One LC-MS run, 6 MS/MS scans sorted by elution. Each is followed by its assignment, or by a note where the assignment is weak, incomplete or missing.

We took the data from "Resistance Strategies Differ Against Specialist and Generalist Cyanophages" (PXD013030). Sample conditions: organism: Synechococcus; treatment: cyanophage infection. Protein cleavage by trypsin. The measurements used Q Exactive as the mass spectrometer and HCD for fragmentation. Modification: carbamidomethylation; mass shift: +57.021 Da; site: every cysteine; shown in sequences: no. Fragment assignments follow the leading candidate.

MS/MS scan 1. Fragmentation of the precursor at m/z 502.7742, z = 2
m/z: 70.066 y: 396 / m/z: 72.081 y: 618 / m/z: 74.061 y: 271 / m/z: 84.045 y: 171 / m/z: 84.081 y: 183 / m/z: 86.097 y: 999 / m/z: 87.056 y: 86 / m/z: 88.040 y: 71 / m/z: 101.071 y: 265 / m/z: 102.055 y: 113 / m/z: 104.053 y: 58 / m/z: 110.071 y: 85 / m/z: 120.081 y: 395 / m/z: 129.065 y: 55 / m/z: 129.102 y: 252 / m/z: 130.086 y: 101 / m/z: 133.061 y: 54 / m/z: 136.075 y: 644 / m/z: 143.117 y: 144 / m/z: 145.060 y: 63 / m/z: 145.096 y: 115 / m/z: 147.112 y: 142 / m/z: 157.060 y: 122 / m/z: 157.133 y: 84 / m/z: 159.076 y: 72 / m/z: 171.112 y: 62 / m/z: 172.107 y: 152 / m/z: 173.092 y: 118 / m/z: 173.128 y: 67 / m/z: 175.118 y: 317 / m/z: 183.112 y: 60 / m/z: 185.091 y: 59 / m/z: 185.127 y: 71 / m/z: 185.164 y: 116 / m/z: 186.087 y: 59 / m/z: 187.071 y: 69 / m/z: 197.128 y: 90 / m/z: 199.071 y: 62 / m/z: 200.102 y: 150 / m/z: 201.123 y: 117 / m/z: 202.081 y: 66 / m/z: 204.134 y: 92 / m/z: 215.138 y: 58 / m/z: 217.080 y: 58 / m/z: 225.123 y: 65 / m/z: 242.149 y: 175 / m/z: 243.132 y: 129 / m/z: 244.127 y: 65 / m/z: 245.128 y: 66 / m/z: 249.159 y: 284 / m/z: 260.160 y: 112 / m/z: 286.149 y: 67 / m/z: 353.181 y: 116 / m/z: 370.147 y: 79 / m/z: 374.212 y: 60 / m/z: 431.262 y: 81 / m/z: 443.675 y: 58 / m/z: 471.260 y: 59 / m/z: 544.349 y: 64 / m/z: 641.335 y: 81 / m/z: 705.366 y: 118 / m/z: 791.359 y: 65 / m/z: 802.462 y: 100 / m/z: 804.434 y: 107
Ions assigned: none
Best candidate: no reliable match
Measured neutral mass: 1003.534 Da

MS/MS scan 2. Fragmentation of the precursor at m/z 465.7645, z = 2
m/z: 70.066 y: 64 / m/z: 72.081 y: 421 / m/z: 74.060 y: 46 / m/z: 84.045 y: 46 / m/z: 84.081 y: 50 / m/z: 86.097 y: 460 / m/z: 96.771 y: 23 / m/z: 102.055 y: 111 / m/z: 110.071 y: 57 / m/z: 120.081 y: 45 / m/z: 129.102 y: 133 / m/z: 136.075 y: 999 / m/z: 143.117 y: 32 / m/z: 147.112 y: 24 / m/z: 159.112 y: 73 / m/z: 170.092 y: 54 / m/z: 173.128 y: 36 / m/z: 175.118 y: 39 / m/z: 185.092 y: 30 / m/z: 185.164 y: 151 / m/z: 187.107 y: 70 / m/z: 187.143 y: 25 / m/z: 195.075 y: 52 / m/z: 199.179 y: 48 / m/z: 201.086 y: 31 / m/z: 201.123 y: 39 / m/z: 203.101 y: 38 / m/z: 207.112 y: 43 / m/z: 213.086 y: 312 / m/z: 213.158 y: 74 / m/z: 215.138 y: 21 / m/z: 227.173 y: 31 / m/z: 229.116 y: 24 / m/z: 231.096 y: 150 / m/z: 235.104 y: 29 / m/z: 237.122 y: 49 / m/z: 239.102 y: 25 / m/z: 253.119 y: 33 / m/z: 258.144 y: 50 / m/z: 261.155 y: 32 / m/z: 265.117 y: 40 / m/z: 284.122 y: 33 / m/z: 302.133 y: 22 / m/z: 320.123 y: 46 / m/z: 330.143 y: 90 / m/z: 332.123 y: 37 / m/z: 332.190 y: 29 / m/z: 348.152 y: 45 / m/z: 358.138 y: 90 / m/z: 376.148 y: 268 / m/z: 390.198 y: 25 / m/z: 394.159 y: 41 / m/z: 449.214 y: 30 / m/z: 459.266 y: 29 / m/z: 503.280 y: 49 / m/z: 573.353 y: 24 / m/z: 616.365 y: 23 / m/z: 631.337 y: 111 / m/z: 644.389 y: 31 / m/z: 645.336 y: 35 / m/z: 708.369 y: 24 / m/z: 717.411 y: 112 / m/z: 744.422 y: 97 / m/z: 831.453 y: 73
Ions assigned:
| m/z | ion |
|---|---|
| 86.097 | imm L/I |
| 72.081 | imm V |
| 129.102 | y_1-H2O |
| 631.337 | y_7 |
| 102.055 | imm E |
| 744.422 | y_8 |
| 831.453 | y_9 |
| 159.112 | a_2 |
| 187.107 | b_2 |
| 84.081 | imm K-NH3 |
| 258.144 | SLG internal |
| 84.045 | imm E-H2O |
| 261.155 | y_3 |
| 332.190 | y_4 |
| 147.112 | y_1 |
Best candidate: VSLGELAGGK - almost certain
Modifications: none | Chemical formula: C40H71N11O14 | Cleavages seen: 6 of 9 | Measured neutral mass: 929.514 Da

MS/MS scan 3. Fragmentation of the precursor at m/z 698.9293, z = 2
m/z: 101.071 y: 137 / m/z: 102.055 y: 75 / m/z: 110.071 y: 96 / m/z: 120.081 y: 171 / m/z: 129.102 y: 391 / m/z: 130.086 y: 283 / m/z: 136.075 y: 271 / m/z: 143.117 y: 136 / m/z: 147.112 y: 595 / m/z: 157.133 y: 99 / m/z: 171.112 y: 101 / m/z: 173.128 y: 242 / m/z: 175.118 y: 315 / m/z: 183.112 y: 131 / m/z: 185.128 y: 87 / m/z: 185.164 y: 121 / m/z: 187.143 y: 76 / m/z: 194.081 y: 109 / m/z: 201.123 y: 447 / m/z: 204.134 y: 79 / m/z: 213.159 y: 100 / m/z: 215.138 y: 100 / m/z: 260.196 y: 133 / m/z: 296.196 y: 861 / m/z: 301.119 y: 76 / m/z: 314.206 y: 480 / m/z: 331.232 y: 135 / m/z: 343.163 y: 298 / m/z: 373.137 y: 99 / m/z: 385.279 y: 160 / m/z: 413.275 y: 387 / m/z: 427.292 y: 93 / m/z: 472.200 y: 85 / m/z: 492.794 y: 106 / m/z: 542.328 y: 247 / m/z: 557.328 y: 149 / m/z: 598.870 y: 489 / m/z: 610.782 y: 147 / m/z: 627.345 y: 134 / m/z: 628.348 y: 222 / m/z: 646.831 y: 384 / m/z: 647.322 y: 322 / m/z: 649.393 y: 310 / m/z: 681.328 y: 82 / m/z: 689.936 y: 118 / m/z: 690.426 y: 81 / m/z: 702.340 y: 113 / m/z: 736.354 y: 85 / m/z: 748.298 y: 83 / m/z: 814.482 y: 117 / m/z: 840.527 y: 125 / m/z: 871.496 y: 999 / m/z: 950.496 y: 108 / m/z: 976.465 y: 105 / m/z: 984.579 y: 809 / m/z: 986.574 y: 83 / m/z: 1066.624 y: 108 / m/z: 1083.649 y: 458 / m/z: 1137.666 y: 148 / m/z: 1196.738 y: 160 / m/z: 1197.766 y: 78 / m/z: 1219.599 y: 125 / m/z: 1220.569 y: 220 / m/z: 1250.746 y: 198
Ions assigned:
| m/z | ion |
|---|---|
| 871.496 | y_8 |
| 296.196 | b_3-H2O |
| 984.579 | y_9 |
| 147.112 | y_1 |
| 598.870 | y_11^2+ |
| 314.206 | b_3 |
| 1083.649 | y_10 |
| 201.123 | b_2 |
| 129.102 | y_1-H2O |
| 413.275 | b_4 |
| 649.393 | y_12^2+ |
| 130.086 | y_1-NH3 |
| 542.328 | y_10^2+ |
| 173.128 | a_2 |
| 1250.746 | b_12 |
| 385.279 | a_4 |
| 1196.738 | y_11 |
| 557.328 | y_5 |
| 1137.666 | b_11 |
| 143.117 | LG-CO internal |
| 331.232 | y_3 |
| 260.196 | y_2 |
| 183.112 | b_2-H2O |
| 840.527 | b_8 |
| 185.164 | IV-CO internal |
| 814.482 | y_7 |
| 1066.624 | b_10 |
| 492.794 | y_9^2+ |
| 171.112 | LG internal |
| 213.159 | IV internal |
| 215.138 | TI internal |
| 157.133 | AI-CO internal |
| 427.292 | TIVL internal |
| 185.128 | AI internal |
| 187.143 | TI-CO internal |
| 102.055 | imm E |
Best candidate: VTIVLGTRPEAIK - almost certain
Modifications: none | Chemical formula: C63H113N17O18 | Cleavages seen: 10 of 12 | Measured neutral mass: 1395.844 Da

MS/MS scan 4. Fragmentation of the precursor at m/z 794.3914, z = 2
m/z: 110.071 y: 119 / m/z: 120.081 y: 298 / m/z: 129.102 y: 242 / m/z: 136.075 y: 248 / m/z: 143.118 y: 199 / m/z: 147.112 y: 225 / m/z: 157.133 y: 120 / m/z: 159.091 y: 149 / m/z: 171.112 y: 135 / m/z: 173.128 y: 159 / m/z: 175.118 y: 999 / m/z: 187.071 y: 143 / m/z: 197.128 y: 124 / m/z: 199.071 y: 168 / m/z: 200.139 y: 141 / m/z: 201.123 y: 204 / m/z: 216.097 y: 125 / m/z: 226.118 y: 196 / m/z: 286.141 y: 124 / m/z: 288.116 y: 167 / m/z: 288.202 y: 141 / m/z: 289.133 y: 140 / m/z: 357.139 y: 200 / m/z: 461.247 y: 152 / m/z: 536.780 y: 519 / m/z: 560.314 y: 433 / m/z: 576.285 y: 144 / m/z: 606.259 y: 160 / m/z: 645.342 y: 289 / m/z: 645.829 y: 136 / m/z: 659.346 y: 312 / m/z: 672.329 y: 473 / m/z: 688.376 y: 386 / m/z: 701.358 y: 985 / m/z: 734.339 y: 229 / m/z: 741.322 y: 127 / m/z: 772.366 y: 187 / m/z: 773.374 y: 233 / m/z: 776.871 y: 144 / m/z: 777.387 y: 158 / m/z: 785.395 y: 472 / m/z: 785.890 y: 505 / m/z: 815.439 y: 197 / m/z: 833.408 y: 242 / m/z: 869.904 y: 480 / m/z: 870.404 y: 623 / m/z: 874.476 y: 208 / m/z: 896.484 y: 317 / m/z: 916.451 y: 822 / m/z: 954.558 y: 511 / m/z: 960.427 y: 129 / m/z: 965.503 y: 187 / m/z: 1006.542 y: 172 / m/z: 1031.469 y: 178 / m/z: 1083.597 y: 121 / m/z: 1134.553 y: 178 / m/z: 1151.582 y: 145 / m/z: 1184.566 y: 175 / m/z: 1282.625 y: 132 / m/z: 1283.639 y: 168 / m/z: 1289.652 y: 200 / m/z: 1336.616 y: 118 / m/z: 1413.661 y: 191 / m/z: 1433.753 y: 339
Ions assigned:
| m/z | ion |
|---|---|
| 175.118 | y_1 |
| 701.358 | y_11^2+ |
| 916.451 | y_7 |
| 536.780 | y_8^2+ |
| 672.329 | b_6 |
| 201.123 | TV internal |
| 1413.661 | b_12 |
| 965.503 | b_9 |
| 1134.553 | b_10-NH3 |
| 1184.566 | y_9-NH3 |
| 1283.639 | y_10-NH3 |
| 288.116 | b_3 |
| 173.128 | TV-CO internal |
| 159.091 | imm W |
| 1151.582 | b_10 |
| 187.071 | b_2 |
| 289.133 | y_2-NH3 |
| 1282.625 | b_11 |
| 197.128 | PV internal |
Best candidate: GETVERPPVWMMR - almost certain
Modifications: none | Chemical formula: C69H110N20O19S2 | Cleavages seen: 8 of 12 | Measured neutral mass: 1586.768 Da

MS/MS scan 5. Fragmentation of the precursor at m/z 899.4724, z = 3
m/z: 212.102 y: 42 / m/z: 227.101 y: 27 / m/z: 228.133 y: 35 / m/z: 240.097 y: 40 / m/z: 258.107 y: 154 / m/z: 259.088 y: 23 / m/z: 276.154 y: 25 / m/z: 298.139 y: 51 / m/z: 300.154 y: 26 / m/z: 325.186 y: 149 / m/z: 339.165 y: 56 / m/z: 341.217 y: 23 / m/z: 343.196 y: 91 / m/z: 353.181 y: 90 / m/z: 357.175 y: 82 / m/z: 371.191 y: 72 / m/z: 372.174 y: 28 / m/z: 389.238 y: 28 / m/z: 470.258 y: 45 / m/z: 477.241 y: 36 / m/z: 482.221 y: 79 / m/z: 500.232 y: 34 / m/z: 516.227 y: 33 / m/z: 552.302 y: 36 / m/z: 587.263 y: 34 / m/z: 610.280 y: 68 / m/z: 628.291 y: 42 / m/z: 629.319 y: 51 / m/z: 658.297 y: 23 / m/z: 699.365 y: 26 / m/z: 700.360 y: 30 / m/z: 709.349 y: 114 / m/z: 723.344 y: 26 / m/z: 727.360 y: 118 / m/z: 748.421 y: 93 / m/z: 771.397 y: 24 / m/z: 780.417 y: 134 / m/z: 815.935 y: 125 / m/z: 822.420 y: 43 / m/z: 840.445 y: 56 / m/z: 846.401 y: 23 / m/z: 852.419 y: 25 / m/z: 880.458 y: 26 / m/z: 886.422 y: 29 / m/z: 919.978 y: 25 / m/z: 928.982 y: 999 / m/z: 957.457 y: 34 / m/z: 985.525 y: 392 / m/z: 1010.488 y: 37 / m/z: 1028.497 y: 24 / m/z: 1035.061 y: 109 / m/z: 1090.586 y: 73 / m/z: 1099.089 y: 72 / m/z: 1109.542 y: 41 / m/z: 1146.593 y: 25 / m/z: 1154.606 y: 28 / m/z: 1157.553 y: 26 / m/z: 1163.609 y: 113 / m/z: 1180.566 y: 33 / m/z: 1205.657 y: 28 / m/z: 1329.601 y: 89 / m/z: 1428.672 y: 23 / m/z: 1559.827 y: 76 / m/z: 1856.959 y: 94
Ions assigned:
| m/z | ion |
|---|---|
| 928.982 | y_16^2+ |
| 985.525 | y_17^2+ |
| 258.107 | b_3 |
| 780.417 | y_13^2+ |
| 815.935 | y_14^2+ |
| 727.360 | b_7 |
| 709.349 | b_7-H2O |
| 1163.609 | y_20^2+ |
| 1035.061 | y_18^2+ |
| 1856.959 | y_16 |
| 748.421 | y_6 |
| 343.196 | a_4 |
| 353.181 | b_4-H2O |
| 357.175 | EQV internal |
| 482.221 | b_5-H2O |
| 1559.827 | y_13 |
| 371.191 | b_4 |
| 1099.089 | y_19^2+ |
| 610.280 | b_6-H2O |
| 840.445 | b_8 |
| 339.165 | EQV-H2O internal |
| 298.139 | PEA internal |
| 470.258 | IEQV internal |
| 628.291 | b_6 |
| 240.097 | b_3-H2O |
| 552.302 | y_4 |
| 228.133 | QV internal |
| 500.232 | b_5 |
| 389.238 | y_3 |
| 227.101 | PE internal |
| 300.154 | GIE internal |
| 880.458 | y_15^2+ |
| 699.365 | a_7 |
| 919.978 | y_16-H2O^2+ |
| 276.154 | y_2 |
| 341.217 | QVI internal |
Best candidate: EAGIEQVIPEAPEQDKTLPVYLEK - almost certain
Modifications: none | Chemical formula: C121H194N28O41 | Cleavages seen: 13 of 23 | Measured neutral mass: 2695.395 Da

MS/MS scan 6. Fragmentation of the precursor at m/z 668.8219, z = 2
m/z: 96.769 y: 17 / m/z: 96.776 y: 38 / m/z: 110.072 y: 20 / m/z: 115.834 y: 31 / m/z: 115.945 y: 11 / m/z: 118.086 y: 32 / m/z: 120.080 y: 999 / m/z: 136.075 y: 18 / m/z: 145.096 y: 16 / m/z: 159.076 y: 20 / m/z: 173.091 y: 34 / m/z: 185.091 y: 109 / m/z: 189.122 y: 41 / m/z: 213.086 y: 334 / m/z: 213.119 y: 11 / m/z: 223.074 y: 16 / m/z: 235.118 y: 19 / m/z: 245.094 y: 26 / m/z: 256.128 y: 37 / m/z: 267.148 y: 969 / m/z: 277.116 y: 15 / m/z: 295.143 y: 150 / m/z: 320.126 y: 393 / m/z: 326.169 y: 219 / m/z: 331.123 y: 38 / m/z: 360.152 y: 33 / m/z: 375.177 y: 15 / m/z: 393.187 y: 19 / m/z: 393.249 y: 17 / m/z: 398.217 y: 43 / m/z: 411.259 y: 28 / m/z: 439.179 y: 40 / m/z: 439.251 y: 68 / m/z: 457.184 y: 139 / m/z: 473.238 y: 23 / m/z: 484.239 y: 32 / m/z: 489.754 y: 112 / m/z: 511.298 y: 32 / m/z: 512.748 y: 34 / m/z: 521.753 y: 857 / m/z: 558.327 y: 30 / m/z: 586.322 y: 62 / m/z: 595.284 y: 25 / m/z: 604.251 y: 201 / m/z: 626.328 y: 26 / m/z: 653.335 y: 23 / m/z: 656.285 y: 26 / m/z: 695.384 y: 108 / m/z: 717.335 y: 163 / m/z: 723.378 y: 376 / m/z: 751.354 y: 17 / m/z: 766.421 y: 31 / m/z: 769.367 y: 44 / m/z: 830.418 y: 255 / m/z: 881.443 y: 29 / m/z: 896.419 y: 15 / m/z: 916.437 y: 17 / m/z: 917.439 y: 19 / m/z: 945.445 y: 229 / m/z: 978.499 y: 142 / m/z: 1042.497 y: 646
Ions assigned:
| m/z | ion |
|---|---|
| 120.080 | imm F |
| 267.148 | a_2 |
| 521.753 | y_9^2+ |
| 1042.497 | y_9 |
| 320.126 | y_3 |
| 723.378 | PDLLFH internal |
| 213.086 | PD internal |
| 830.418 | y_7 |
| 945.445 | y_8 |
| 326.169 | PDL internal |
| 604.251 | y_5 |
| 717.335 | y_6 |
| 295.143 | b_2 |
| 978.499 | y_9-CH4SO |
| 457.184 | y_4 |
| 489.754 | y_9-CH4SO^2+ |
| 185.091 | PD-CO internal |
| 439.251 | PDLL internal |
| 586.322 | PDLLF internal |
| 398.217 | LFH internal |
| 256.128 | y_3-CH4SO |
| 512.748 | y_9-H2O^2+ |
| 360.152 | FPD internal |
| 511.298 | LLFH internal |
| 766.421 | y_7-CH4SO |
| 881.443 | y_8-CH4SO |
| 245.094 | PM(ox) internal |
| 595.284 | y_10^2+ |
| 473.238 | FPDL internal |
| 653.335 | y_6-CH4SO |
| 110.072 | imm H |
| 159.076 | y_2-CH4SO |
| 393.187 | y_4-CH4SO |
| 235.118 | HP internal |
| 223.074 | y_2 |
Best candidate: FFPDLLFHPM(ox)G - almost certain
Modifications: oxidation on M10 | Chemical formula: C66H89N13O15S | Cleavages seen: 9 of 10 | Measured neutral mass: 1335.629 Da